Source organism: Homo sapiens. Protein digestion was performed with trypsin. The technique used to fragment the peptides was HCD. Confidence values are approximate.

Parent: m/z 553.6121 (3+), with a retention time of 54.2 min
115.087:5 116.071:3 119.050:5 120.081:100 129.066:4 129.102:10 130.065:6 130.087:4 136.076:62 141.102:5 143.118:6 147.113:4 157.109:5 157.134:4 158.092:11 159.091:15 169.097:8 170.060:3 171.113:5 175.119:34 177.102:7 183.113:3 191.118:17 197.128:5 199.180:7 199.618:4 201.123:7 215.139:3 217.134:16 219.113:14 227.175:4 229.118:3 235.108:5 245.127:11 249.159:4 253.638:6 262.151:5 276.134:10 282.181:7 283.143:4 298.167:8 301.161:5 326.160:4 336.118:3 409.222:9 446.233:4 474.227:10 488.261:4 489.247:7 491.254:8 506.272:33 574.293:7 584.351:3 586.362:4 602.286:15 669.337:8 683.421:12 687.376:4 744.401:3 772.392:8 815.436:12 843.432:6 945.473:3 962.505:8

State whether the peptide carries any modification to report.
Negative.

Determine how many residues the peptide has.
A total of 13 residues.

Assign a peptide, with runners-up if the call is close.
RWMQLGAFYPFSR, probability 0.99

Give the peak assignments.
Imm-F 120.081 | Imm-Y 136.076 | y1 175.119 | y4 506.272 | internal-AF-28 191.118 | Imm-W 159.091 | b4 602.286 | internal-AF 219.113 | a7 815.436 | y1-17 158.092 | y2-17 245.127 | b3 474.227 | internal-GAF 276.134 | y3 409.222 | b6 772.392 | y5 669.337 | a4 574.293 | y4-17 489.247 | b7 843.432 | internal-LG-28 143.118 | y4^2+ 253.638 | y2 262.151 | internal-FS 235.108 | internal-LG 171.113 | y1-18 157.109 | internal-GA 129.066 | a3 446.233 | y4-18 488.261 | b2-17 326.160 | a6 744.401

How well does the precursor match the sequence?
m/z (calc) = 553.6135; error = -2.6 ppm.